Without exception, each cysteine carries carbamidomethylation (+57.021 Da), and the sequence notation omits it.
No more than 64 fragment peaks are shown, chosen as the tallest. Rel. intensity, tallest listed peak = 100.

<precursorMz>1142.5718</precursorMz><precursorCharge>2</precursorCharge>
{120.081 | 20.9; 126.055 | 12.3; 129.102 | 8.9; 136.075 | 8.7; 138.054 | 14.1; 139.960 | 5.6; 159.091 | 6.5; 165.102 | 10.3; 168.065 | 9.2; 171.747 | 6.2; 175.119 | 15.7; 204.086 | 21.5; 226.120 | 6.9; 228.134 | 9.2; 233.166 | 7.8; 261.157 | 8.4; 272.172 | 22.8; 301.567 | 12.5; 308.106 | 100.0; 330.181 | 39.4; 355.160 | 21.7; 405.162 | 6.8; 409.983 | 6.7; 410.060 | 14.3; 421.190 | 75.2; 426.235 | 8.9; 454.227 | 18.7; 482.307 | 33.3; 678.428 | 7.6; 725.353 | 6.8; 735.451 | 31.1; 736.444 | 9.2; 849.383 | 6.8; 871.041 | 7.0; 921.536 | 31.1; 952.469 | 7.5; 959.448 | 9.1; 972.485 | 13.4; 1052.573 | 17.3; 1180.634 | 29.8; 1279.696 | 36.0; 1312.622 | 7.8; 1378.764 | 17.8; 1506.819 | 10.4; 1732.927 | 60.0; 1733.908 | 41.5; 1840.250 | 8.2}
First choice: FCIMPEQVVQMWGPVPLPR
Match confidence: secure, 99%
Alternatives: nothing close
PTMs: only the fixed ones; Elemental formula: C105H162N26O25S3; Calculated mass: 2283.1367 Da; Precursor mass error: -3.3 ppm; Share of listed intensity explained: 64%; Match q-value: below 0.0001; Protein match: Uncharacterized protein (DPMN_005099, A0A9D4RTK6); Position in protein: 988-1006; Stretches of unproven order: F1-C2, P5-E6, P14-V15, P16-L17
Peak identities:
120.08 imm. F
159.09 imm. W
175.12 y1
228.13 QV internal
272.17 y2
308.11 b2
355.16 PEQ internal
405.16 CIM internal
421.19 b3
454.23 PEQV internal
482.31 y4
678.43 y6
735.45 y7
921.54 y8
1052.57 y9
1180.63 y10
1279.70 y11
1378.76 y12
1506.82 y13
1732.93 y15

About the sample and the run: The analysed material came from Dreissena rostriformis bugensis. Quagga mussels (Dreissena bugensis) were exposed for nine days to microplastic particles of polyamide, polyethylene terephthalate, polystyrene or polylactic acid, or to ground mussel shell as a natural particle control. Behaviour, antioxidant enzyme activity and the digestive gland proteome were compared between exposure groups. Conditions of this sample: material: digestive gland. Protease used: trypsin. Acquisition instrument: Q Exactive HF-X.